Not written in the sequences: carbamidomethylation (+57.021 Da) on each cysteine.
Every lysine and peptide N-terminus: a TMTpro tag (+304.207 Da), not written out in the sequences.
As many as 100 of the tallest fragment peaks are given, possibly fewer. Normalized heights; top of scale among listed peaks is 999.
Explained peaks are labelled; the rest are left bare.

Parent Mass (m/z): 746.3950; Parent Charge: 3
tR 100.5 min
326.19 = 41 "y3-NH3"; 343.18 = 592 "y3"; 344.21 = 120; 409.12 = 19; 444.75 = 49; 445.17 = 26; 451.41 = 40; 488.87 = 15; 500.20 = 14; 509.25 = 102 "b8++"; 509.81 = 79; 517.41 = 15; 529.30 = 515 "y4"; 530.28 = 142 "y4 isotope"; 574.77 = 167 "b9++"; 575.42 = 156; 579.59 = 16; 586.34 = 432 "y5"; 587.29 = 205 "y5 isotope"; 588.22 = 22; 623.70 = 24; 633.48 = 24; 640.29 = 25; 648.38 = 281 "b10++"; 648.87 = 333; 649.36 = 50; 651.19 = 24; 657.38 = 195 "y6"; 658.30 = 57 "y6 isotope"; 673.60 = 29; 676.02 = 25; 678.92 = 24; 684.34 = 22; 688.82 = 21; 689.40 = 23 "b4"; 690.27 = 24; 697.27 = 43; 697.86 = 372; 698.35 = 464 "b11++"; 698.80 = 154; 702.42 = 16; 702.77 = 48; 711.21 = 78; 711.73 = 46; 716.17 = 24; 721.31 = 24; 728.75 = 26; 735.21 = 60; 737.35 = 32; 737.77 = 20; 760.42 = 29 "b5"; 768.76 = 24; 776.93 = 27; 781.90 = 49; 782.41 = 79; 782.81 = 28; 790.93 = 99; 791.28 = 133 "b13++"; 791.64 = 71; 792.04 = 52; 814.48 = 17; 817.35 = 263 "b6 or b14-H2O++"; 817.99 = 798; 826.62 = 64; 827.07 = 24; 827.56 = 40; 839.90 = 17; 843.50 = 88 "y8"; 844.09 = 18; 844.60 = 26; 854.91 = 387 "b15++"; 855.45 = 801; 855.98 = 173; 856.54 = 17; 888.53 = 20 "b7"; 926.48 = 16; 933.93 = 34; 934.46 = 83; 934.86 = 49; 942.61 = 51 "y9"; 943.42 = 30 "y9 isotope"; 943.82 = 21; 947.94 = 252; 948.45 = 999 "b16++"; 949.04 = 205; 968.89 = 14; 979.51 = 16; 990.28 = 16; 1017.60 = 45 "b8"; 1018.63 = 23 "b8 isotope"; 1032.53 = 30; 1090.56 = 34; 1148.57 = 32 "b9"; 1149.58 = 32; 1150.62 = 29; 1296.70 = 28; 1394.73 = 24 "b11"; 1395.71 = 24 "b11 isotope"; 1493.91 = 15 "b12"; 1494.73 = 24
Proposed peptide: GLVDAGAEMFVVSAGWPAR
Certainty: 99%
PTMs: only the fixed ones; Chemical formula: C95[13C]7H158N24[15N]2O28S; Theoretical neutral mass: 2236.1635 Da; Error: -0.2 ppm; Explained intensity: 50%; Bond coverage: 12 of 18; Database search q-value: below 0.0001; Measured neutral mass: 2236.163 Da

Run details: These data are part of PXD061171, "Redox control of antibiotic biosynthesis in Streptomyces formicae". The analysed material came from Streptomyces formicae. Recorded for this sample: material: whole-cell biomass; medium: SFM agar; time: 5 days growth. The peptides result from digestion with trypsin. Peptides were fragmented with CID and the spectra were recorded on Orbitrap Eclipse. Fragments were measured at unit resolution, so match them within 0.5 m/z.